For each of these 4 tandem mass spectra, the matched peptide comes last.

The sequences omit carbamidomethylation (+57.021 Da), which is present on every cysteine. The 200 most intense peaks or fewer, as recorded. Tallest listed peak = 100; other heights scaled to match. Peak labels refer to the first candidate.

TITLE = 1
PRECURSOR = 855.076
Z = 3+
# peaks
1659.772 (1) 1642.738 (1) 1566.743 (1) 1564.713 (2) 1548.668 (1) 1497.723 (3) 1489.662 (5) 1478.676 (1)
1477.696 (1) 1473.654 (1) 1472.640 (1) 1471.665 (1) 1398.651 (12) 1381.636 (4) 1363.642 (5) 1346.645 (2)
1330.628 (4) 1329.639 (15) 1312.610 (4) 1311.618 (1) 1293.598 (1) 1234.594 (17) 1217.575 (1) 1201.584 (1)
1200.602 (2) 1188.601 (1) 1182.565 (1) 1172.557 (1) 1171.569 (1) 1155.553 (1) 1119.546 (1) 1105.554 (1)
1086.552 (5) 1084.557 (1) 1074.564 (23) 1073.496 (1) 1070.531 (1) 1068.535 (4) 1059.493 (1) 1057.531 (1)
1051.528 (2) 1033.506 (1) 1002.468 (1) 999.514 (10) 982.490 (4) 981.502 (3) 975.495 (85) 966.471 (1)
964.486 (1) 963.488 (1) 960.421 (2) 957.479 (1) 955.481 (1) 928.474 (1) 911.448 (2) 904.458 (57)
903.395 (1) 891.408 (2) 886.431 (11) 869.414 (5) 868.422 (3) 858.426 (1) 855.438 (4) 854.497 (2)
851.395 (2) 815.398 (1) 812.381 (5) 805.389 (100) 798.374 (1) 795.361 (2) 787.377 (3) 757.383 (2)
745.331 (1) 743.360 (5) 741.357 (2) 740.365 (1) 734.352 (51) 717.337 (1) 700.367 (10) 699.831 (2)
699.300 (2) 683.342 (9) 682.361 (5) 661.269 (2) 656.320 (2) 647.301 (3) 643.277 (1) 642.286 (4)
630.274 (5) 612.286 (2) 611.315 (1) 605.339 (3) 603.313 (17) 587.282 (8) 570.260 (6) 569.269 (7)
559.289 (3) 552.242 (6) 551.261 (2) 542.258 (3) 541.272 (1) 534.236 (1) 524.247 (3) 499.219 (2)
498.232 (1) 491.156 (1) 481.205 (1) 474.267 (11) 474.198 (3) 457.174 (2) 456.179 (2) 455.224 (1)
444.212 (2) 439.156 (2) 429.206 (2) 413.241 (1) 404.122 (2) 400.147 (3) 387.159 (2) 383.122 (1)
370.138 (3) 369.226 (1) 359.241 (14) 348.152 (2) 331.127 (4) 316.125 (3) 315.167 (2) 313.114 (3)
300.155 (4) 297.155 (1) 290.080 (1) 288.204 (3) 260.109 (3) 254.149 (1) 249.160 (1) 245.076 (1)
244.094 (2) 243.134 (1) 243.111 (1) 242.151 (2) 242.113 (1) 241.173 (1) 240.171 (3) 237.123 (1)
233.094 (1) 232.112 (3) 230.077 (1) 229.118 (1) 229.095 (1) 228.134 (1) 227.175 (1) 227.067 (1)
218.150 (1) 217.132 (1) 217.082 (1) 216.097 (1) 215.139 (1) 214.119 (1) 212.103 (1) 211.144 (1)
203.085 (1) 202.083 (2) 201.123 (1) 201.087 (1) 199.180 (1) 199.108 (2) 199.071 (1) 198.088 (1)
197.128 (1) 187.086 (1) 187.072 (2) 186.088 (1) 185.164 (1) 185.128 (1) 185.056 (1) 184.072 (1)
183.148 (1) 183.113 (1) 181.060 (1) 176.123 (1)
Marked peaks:
288.204  y2 +LR
359.241  y3 +A
474.267  y4 +D
603.313  y5 +E
734.352  y6 +M
805.389  y7 +A
904.458  y8 +V
975.495  y9 +A
1074.564  y10 +V
1234.594  y11 +C
1363.642  y12 +E
1477.696  y13 +N
1564.713  y14 +S
216.097  b3 +ASG
387.159  b5 +GN
474.198  b6 +S
587.282  b7 +I
700.367  b8 +L
757.383  b9 +G
886.431  b10 +E
999.514  b11 +L
1086.552  b12 +S
1200.602  b13 +N
1329.639  b14 +E
1489.662  b15 +C
1659.772  b17 +VA
787.377  y7-H2O
957.479  y9-H2O
1057.531  y10-NH3
1217.575  y11-NH3
198.088  b3-H2O
370.138  b5-NH3
456.179  b6-H2O
457.174  b6-NH3
569.269  b7-H2O
570.260  b7-NH3
682.361  b8-H2O
683.342  b8-NH3
740.365  b9-NH3
868.422  b10-H2O
869.414  b10-NH3
981.502  b11-H2O
982.490  b11-NH3
1068.535  b12-H2O
1182.565  b13-H2O
1311.618  b14-H2O
1312.610  b14-NH3
1471.665  b15-H2O
1472.640  b15-NH3
1642.738  b17-NH3
559.289  a7
183.113  internal SI-H2O
184.072  internal NS-H2O
185.128  internal AL
187.072  internal GE
199.180  internal IL-CO
201.123  internal SI
202.083  internal NS
203.085  internal AM
215.139  internal EL-CO
217.082  internal ED-CO
227.067  internal ED-H2O
227.175  internal IL
229.095  internal GGN
232.112  internal CV-CO
242.151  internal AVA
243.134  internal EL
244.094  internal NE
245.076  internal ED
260.109  internal CV
290.080  internal EC
297.155  internal NSI-H2O
300.155  internal LGE
313.114  internal SNE-H2O
315.167  internal NSI
316.125  internal SGGN
331.127  internal SNE
404.122  internal NEC
413.241  internal ILGE
444.212  internal ELSN
491.156  internal SNEC
1473.654  b15-NH3+i
Top candidate: ASGGNSILGELSNECVAVAMEDALR (confidence 0.99)
Chemical formula: C104H175N31O40S2; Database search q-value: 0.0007

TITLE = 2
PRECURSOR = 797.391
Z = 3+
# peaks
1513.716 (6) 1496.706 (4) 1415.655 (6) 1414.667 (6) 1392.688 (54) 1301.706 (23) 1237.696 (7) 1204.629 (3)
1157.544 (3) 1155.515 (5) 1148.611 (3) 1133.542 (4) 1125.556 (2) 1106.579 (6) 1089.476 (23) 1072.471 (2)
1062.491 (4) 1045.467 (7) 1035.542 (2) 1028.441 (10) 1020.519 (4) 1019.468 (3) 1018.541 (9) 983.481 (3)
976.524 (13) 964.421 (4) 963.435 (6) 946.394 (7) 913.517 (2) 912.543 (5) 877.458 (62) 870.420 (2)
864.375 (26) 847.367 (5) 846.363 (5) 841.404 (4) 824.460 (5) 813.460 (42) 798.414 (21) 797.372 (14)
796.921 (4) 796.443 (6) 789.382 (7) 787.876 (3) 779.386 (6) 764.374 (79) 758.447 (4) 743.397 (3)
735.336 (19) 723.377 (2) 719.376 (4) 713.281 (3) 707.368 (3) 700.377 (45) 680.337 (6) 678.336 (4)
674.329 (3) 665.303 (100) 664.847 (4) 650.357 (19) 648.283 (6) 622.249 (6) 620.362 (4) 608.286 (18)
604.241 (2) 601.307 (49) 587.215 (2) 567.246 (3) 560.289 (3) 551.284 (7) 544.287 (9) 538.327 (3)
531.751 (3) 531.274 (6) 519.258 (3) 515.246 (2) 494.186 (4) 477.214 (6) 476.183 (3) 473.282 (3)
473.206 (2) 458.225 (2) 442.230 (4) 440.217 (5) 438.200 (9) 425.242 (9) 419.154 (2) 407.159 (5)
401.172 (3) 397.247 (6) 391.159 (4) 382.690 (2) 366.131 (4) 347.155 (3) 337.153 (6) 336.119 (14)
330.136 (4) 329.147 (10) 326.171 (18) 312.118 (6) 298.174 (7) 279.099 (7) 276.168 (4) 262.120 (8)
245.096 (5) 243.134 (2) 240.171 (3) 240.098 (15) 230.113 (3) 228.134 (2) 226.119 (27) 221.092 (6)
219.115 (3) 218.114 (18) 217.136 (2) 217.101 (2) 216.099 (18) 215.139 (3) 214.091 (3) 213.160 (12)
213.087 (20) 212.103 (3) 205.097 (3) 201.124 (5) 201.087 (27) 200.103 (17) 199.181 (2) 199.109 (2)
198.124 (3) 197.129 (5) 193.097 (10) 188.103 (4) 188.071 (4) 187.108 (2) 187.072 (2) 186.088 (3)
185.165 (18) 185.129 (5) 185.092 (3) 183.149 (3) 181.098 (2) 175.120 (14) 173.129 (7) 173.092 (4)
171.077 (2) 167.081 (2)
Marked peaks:
175.120  y1 +R
276.168  y2 +T
212.103  y3^2 +M(ox)
608.286  y5 +NA
665.303  y6 +G
764.374  y7 +V
382.690  y7^2
877.458  y8 +I
976.524  y9 +V
1204.629  y11 +DL
1301.706  y12 +P
221.092  b2 +GY
336.119  b3 +D
407.159  b4 +A
494.186  b5 +S
622.249  b6 +Q
735.336  b7 +L
864.375  b8 +E
1089.476  b10 +PQ
1414.667  b13 +PDL
1513.716  b14 +V
477.214  y4-NH3
544.287  y5-CH4SO
601.307  y6-CH4SO
648.283  y6-NH3
700.377  y7-CH4SO
813.460  y8-CH4SO
1237.696  y12-CH4SO
476.183  b5-H2O
604.241  b6-H2O
846.363  b8-H2O
1072.471  b10-NH3
1496.706  b14-NH3
193.097  a2
326.171  internal PDL
425.242  internal PDLV
438.200  internal PQPD
458.225  internal SQLE
538.327  internal PDLVI
551.284  internal PQPDL
650.357  internal PQPDLV
Top candidate: GYDASQLEPQPDLVIVGNAM(ox)TR (confidence 0.99)
Chemical formula: C102H164N28O36S; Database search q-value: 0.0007

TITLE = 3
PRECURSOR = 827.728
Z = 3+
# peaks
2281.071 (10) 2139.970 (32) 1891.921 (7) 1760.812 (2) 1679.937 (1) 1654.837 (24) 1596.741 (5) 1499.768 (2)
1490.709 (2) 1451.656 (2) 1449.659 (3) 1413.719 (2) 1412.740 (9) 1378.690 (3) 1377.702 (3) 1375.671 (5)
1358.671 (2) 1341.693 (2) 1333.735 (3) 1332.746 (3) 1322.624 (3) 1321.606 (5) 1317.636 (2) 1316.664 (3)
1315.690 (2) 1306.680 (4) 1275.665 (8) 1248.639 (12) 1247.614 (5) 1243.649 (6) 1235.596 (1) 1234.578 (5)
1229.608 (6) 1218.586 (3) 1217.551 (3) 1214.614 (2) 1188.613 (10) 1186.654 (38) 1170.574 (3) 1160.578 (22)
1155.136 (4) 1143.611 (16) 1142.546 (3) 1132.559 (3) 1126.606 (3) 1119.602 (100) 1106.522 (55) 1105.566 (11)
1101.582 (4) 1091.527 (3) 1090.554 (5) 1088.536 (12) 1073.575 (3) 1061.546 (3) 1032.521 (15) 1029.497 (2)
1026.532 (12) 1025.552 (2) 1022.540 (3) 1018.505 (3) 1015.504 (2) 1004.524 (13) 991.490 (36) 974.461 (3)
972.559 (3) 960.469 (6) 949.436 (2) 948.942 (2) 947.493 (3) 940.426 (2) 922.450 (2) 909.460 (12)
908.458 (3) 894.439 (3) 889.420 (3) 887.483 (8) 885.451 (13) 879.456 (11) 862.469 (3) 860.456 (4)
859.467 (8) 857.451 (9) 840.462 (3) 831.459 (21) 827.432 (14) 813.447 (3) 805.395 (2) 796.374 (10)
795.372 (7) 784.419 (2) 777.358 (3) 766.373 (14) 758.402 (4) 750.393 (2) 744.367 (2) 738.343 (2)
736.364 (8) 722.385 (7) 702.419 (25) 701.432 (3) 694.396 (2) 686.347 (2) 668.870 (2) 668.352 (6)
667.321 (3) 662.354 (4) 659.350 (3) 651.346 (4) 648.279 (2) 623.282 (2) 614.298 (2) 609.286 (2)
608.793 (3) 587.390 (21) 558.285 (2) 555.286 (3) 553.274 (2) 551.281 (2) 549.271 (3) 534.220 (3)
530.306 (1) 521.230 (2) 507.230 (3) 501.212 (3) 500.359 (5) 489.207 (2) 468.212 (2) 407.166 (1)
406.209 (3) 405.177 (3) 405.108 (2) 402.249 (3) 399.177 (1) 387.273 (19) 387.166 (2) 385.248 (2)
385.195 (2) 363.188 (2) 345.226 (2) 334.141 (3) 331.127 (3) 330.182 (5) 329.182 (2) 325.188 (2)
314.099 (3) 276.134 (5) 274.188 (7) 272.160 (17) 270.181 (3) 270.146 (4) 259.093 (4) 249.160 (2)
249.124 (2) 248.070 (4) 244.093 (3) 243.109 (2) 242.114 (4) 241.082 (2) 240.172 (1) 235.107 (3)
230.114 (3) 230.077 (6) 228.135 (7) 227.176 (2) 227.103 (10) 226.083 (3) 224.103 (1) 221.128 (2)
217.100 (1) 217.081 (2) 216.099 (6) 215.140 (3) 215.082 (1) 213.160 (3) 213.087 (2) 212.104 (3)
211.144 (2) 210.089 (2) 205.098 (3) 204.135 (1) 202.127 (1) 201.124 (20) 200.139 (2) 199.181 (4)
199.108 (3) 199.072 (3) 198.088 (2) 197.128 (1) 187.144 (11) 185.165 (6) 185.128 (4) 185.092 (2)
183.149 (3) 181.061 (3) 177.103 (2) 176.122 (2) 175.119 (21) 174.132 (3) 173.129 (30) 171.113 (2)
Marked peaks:
175.119  y1 +R
274.188  y2 +V
387.273  y3 +L
500.359  y4 +I
587.390  y5 +S
702.419  y6 +D
831.459  y7 +E
991.490  y8 +C
1106.522  y9 +D
1234.578  y10 +Q
1321.606  y11 +S
1449.659  y13 +GA
1596.741  y14 +F
948.942  y16^2 +HY
2281.071  y20
201.124  b2 +SL
272.160  b3 +A
385.248  b4 +L
722.385  b7 +AEH
885.451  b8 +Y
1032.521  b9 +F
1160.578  b11 +GA
1247.614  b12 +S
1375.671  b13 +Q
1490.709  b14 +D
813.447  y7-H2O
974.461  y8-NH3
1217.551  y10-NH3
608.793  y10-H2O^2
609.286  y10-NH3^2
940.426  y16-NH3^2
1229.608  b12-H2O
173.129  a2
694.396  a7
857.451  a8
1004.524  a9
198.088  internal GAS-H2O
216.099  internal GAS
276.134  internal FGA
331.127  internal SQD
405.108  internal DCE
501.212  internal AEHY
174.132  a2+i
176.122  y1+i
202.127  b2+i
217.100  internal GAS+i
949.436  y16^2+i
Top candidate: SLALAEHYFGASQDCEDSILVR (confidence 0.99)
Chemical formula: C107H165N29O37S; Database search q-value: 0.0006

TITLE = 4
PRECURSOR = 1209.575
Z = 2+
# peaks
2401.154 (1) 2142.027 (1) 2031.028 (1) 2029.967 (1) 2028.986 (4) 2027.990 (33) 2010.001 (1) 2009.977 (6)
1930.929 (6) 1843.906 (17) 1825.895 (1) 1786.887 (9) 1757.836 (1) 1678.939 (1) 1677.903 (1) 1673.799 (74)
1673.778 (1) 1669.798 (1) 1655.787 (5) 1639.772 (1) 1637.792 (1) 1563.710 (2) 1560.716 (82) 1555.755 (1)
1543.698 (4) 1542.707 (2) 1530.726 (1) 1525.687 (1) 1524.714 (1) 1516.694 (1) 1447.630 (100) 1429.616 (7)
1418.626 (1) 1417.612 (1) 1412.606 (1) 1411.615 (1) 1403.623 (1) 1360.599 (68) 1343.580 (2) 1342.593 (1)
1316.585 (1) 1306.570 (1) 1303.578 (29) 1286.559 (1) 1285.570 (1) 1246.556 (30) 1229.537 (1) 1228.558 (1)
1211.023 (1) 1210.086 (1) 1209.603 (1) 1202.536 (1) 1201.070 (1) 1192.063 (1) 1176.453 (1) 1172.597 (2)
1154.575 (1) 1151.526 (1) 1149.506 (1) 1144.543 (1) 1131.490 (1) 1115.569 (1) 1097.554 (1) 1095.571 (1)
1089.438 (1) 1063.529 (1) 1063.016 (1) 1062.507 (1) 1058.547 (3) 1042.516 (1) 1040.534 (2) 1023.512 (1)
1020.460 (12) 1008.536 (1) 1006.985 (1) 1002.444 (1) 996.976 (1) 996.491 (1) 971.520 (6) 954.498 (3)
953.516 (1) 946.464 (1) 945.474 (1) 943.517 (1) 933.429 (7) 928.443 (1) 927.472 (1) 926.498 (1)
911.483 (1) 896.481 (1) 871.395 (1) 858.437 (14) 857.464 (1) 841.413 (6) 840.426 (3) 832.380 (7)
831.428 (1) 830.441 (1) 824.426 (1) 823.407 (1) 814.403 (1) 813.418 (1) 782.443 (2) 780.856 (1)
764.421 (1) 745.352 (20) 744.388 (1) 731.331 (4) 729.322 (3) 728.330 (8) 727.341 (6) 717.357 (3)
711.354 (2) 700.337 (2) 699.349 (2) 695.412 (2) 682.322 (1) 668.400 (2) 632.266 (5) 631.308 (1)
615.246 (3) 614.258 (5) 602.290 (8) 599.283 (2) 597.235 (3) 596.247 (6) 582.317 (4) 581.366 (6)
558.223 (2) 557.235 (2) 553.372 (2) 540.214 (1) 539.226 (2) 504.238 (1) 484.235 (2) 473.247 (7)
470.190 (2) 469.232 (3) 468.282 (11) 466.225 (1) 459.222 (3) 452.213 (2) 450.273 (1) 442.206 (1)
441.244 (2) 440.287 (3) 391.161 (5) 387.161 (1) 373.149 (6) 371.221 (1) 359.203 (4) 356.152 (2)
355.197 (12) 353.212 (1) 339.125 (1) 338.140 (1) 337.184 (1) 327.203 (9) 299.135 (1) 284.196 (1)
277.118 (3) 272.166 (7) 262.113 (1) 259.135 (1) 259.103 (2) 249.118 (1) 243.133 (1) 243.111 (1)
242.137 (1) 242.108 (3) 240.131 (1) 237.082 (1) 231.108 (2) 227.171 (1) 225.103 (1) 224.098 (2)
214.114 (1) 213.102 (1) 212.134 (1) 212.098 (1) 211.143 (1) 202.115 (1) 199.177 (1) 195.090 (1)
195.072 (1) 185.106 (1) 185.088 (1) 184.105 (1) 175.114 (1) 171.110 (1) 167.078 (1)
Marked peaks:
359.203  y3 +SPR
473.247  y4 +N
602.290  y5 +E
731.331  y6 +E
832.380  y7 +T
933.429  y8 +T
1020.460  y9 +S
1149.506  y10 +E
1246.556  y11 +P
1303.578  y12 +G
1360.599  y13 +G
1447.630  y14 +S
1560.716  y15 +L
780.856  y15^2
1673.799  y16 +I
1786.887  y17 +I
1843.906  y18 +G
1930.929  y19 +S
2027.990  y20 +P
2142.027  y21 +N
277.118  b2 +EF
391.161  b3 +N
632.266  b6 +PSG
745.352  b7 +I
858.437  b8 +I
971.520  b9 +L
1058.547  b10 +S
1115.569  b11 +G
1172.597  b12 +G
1002.444  y9-H2O
1131.490  y10-H2O
1229.537  y11-NH3
1285.570  y12-H2O
1286.559  y12-NH3
1342.593  y13-H2O
1343.580  y13-NH3
1429.616  y14-H2O
1542.707  y15-H2O
1543.698  y15-NH3
1655.787  y16-H2O
1825.895  y18-H2O
2009.977  y20-H2O
1062.507  y21-H2O^2
373.149  b3-H2O
557.235  b5-H2O
558.223  b5-NH3
614.258  b6-H2O
615.246  b6-NH3
727.341  b7-H2O
728.330  b7-NH3
840.426  b8-H2O
841.413  b8-NH3
953.516  b9-H2O
954.498  b9-NH3
1040.534  b10-H2O
1097.554  b11-H2O
1154.575  b12-H2O
1669.798  b17-H2O
717.357  a7
830.441  a8
1201.070  p-NH3^2
284.196  internal GII
299.135  internal NPS
355.197  internal PSGI
468.282  internal PSGII
581.366  internal PSGIIL
1063.016  y21-H2O^2+i
2028.986  y20+i
Top candidate: EFNPSGIILSGGPESTTEENSPR (confidence 0.99)
Chemical formula: C102H160N28O40; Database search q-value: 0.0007

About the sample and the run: Biological source: Enterobacter cloacae. The protein sample was treated with trypsin for digestion. Measurements were performed with Q Exactive Plus as the instrument. These are deconvoluted peaks, so an ion of higher charge, the precursor included, can appear at its 1+ m/z.